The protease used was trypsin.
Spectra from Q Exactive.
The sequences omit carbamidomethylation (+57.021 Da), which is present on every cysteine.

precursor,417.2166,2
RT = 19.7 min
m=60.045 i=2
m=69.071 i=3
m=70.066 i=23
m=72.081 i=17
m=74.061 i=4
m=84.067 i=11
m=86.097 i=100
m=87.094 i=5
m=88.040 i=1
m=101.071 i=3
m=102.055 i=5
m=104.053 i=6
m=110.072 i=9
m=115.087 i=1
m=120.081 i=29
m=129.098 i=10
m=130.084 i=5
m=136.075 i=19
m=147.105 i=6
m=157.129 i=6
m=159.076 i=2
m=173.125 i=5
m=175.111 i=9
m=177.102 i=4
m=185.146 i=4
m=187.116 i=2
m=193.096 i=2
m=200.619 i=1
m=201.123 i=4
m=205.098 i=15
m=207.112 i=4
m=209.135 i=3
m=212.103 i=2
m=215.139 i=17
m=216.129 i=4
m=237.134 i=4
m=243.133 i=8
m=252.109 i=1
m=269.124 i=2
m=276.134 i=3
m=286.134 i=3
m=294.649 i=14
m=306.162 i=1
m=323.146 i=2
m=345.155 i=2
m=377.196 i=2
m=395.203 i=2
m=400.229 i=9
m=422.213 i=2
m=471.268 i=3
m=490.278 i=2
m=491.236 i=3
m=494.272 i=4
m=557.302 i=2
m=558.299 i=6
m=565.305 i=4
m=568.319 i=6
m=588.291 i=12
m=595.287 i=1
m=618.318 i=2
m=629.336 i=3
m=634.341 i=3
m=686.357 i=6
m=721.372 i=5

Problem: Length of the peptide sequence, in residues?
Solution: The peptide is 9 residues long.

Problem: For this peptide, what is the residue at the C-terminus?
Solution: Arginine, i.e. R.

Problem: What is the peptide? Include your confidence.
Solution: {"FGASAPAGR": "very strong, 99%"}

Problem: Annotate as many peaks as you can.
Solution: 60.05 Imm-S, 70.07 Imm-P, 120.08 Imm-F, 177.10 a2, 200.62 y4++, 205.10 b2, 276.13 b3, 345.16 b4-H2O, 400.23 y4, 471.27 y5, 558.30 y6, 629.34 y7, 686.36 y8

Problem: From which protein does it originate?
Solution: transketolase (GSMUA_240000.1, A0A804KM35, Musa acuminata), residues 725 to 733 (shared; other genes: 7).

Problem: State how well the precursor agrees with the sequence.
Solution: The m/z calculates to 417.2169, so the error is -0.6 ppm.

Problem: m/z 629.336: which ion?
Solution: The peak at m/z 629.336 belongs to y7, i.e. the last 7 residues (ASAPAGR), charge 1+.